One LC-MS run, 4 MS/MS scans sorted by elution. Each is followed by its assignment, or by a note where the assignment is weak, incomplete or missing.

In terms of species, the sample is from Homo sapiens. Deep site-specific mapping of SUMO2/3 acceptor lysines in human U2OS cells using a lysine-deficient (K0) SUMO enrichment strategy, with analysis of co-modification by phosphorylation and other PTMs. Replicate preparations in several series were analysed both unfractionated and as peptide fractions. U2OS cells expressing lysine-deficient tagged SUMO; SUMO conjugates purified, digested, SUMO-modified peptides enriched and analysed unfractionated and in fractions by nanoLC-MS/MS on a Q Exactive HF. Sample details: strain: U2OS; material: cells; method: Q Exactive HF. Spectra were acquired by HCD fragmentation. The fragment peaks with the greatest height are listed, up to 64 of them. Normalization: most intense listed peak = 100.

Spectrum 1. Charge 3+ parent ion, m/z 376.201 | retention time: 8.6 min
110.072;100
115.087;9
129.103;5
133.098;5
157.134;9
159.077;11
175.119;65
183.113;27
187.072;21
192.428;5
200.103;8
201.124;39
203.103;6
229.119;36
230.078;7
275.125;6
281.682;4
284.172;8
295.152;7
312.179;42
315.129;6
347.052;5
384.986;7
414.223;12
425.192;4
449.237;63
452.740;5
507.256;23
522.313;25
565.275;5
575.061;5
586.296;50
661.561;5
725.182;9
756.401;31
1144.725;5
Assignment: LDAAGLHHHR
How sure: very likely, 90%
Annotation:
110.072;100 [Imm-H]
115.087;9 [unassigned]
129.103;5 [unassigned]
133.098;5 [unassigned]
157.134;9 [unassigned]
159.077;11 [int DA-CO]
175.119;65 [y1]
183.113;27 [unassigned]
187.072;21 [int DA]
192.428;5 [unassigned]
200.103;8 [int AAG]
201.124;39 [a2]
203.103;6 [unassigned]
229.119;36 [b2]
230.078;7 [unassigned]
275.125;6 [int HH]
281.682;4 [unassigned]
284.172;8 [unassigned]
295.152;7 [y2-NH3]
312.179;42 [y2]
315.129;6 [int DAAG]
347.052;5 [unassigned]
384.986;7 [unassigned]
414.223;12 [y7++]
425.192;4 [unassigned]
449.237;63 [y3]
452.740;5 [unassigned]
507.256;23 [y9++]
522.313;25 [unassigned]
565.275;5 [unassigned]
575.061;5 [unassigned]
586.296;50 [y4]
661.561;5 [unassigned]
725.182;9 [unassigned]
756.401;31 [y6]
1144.725;5 [unassigned]

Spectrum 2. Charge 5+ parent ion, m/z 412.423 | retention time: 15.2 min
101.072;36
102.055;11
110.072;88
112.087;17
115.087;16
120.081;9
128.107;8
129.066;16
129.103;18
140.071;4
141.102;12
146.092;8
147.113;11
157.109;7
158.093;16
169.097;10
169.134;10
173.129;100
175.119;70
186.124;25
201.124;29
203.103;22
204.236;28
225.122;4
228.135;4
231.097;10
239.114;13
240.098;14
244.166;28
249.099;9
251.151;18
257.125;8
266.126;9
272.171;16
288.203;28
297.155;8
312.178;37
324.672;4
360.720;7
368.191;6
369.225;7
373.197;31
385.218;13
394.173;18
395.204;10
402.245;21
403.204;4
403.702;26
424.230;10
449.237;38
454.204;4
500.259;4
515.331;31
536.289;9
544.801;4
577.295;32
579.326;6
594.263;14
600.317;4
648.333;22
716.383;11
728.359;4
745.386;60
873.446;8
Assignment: LSILHQHVQQQPAQHHR picked at isotope +1
How sure: toss-up, 40%
Alternatives: LSILHQ[+0.9840]HVQQQPAQHHR, long shot, 20%; LSILHQHVQQ[+0.9840]QPAQHHR, long shot, 15%; LSILHQHVQ[+0.9840]QQPAQHHR, long shot, 15%
Source protein: Zinc finger protein 281 (ZNF281, Q9Y2X9)
Annotation, assuming the first:
101.072;36 [Imm-Q]
102.055;11 [unassigned]
110.072;88 [Imm-H]
112.087;17 [Imm-R-NH3]
115.087;16 [unassigned]
120.081;9 [unassigned]
128.107;8 [unassigned]
129.066;16 [unassigned]
129.103;18 [unassigned]
140.071;4 [unassigned]
141.102;12 [int PA-CO]
146.092;8 [unassigned]
147.113;11 [unassigned]
157.109;7 [y1-H2O]
158.093;16 [y1-NH3]
169.097;10 [int PA]
169.134;10 [unassigned]
173.129;100 [a2]
175.119;70 [y1]
186.124;25 [unassigned]
201.124;29 [b2]
203.103;22 [unassigned]
204.236;28 [unassigned]
225.122;4 [y3++]
228.135;4 [int VQ]
231.097;10 [unassigned]
239.114;13 [unassigned]
240.098;14 [unassigned]
244.166;28 [unassigned]
249.099;9 [unassigned]
251.151;18 [int LH]
257.125;8 [int QQ]
266.126;9 [int HQ]
272.171;16 [unassigned]
288.203;28 [unassigned]
297.155;8 [int QPA]
312.178;37 [y2]
324.672;4 [y5++]
360.720;7 [unassigned]
368.191;6 [unassigned]
369.225;7 [unassigned]
373.197;31 [y6++]
385.218;13 [unassigned]
394.173;18 [unassigned]
395.204;10 [unassigned]
402.245;21 [unassigned]
403.204;4 [unassigned]
403.702;26 [unassigned]
424.230;10 [unassigned]
449.237;38 [y3]
454.204;4 [unassigned]
500.259;4 [unassigned]
515.331;31 [unassigned]
536.289;9 [unassigned]
544.801;4 [unassigned]
577.295;32 [y4]
579.326;6 [unassigned]
594.263;14 [unassigned]
600.317;4 [unassigned]
648.333;22 [y5]
716.383;11 [unassigned]
728.359;4 [y6-NH3]
745.386;60 [y6]
873.446;8 [y7]

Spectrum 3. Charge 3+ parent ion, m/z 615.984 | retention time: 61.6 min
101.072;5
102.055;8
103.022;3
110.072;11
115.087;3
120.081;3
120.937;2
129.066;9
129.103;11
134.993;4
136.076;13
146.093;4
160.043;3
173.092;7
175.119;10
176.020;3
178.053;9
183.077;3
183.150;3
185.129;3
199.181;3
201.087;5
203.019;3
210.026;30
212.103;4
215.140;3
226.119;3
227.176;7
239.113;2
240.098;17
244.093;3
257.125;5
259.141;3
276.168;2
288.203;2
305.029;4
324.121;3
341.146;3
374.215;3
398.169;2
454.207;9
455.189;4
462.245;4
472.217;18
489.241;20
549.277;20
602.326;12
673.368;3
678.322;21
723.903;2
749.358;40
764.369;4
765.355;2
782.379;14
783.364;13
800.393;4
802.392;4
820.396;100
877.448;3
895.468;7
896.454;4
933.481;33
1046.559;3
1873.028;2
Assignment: [+43.0058]-ASGGREAKLLAAESWTR
How sure: very likely, 90%
Source protein: Zinc finger protein 646 (ZNF646, O15015)
Annotation:
101.072;5 [unassigned]
102.055;8 [Imm-E]
103.022;3 [unassigned]
110.072;11 [unassigned]
115.087;3 [unassigned]
120.081;3 [unassigned]
120.937;2 [unassigned]
129.066;9 [unassigned]
129.103;11 [unassigned]
134.993;4 [unassigned]
136.076;13 [unassigned]
146.093;4 [unassigned]
160.043;3 [unassigned]
173.092;7 [int EA-CO]
175.119;10 [y1]
176.020;3 [unassigned]
178.053;9 [unassigned]
183.077;3 [int EA-H2O]
183.150;3 [unassigned]
185.129;3 [int LA]
199.181;3 [int LL-CO]
201.087;5 [int EA]
203.019;3 [unassigned]
210.026;30 [unassigned]
212.103;4 [unassigned]
215.140;3 [unassigned]
226.119;3 [unassigned]
227.176;7 [int LL]
239.113;2 [unassigned]
240.098;17 [unassigned]
244.093;3 [unassigned]
257.125;5 [unassigned]
259.141;3 [y2-NH3]
276.168;2 [y2]
288.203;2 [unassigned]
305.029;4 [unassigned]
324.121;3 [unassigned]
341.146;3 [unassigned]
374.215;3 [unassigned]
398.169;2 [unassigned]
454.207;9 [unassigned]
455.189;4 [unassigned]
462.245;4 [y3]
472.217;18 [unassigned]
489.241;20 [unassigned]
549.277;20 [y4]
602.326;12 [unassigned]
673.368;3 [unassigned]
678.322;21 [y5]
723.903;2 [unassigned]
749.358;40 [y6]
764.369;4 [unassigned]
765.355;2 [unassigned]
782.379;14 [unassigned]
783.364;13 [b8-NH3]
800.393;4 [b8]
802.392;4 [y7-H2O]
820.396;100 [y7]
877.448;3 [unassigned]
895.468;7 [b9-H2O]
896.454;4 [b9-NH3]
933.481;33 [y8]
1046.559;3 [y9]
1873.028;2 [unassigned]

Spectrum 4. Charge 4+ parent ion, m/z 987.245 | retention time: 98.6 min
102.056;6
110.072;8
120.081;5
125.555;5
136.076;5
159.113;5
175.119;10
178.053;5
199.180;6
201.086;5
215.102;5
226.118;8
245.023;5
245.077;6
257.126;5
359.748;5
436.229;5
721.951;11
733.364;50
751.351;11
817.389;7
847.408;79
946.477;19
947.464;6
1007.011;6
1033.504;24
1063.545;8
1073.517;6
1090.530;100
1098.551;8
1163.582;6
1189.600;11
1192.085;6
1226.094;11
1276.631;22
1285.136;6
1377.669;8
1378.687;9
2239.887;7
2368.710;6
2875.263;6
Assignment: GPTAKKLKTEQGGAHFSVSSLAEGSVTSVGSVNPAENFR picked at isotope +1
How sure: toss-up, 55%
Alternatives: GPTAKKLKTEQ[+0.9840]GGAHFSVSSLAEGSVTSVGSVNPAENFR, long shot, 30%
Source protein: X-ray repair cross-complementing protein 5 (XRCC5, P13010)
Annotation, assuming the first:
102.056;6 [Imm-E]
110.072;8 [Imm-H]
120.081;5 [Imm-F]
125.555;5 [unassigned]
136.076;5 [unassigned]
159.113;5 [unassigned]
175.119;10 [y1]
178.053;5 [unassigned]
199.180;6 [unassigned]
201.086;5 [int AE]
215.102;5 [unassigned]
226.118;8 [unassigned]
245.023;5 [unassigned]
245.077;6 [unassigned]
257.126;5 [unassigned]
359.748;5 [unassigned]
436.229;5 [y3]
721.951;11 [unassigned]
733.364;50 [y6]
751.351;11 [unassigned]
817.389;7 [unassigned]
847.408;79 [y7]
946.477;19 [y8]
947.464;6 [unassigned]
1007.011;6 [unassigned]
1033.504;24 [y9]
1063.545;8 [unassigned]
1073.517;6 [y10-NH3]
1090.530;100 [y10]
1098.551;8 [unassigned]
1163.582;6 [unassigned]
1189.600;11 [y11]
1192.085;6 [unassigned]
1226.094;11 [unassigned]
1276.631;22 [y12]
1285.136;6 [unassigned]
1377.669;8 [y13]
1378.687;9 [unassigned]
2239.887;7 [unassigned]
2368.710;6 [unassigned]
2875.263;6 [unassigned]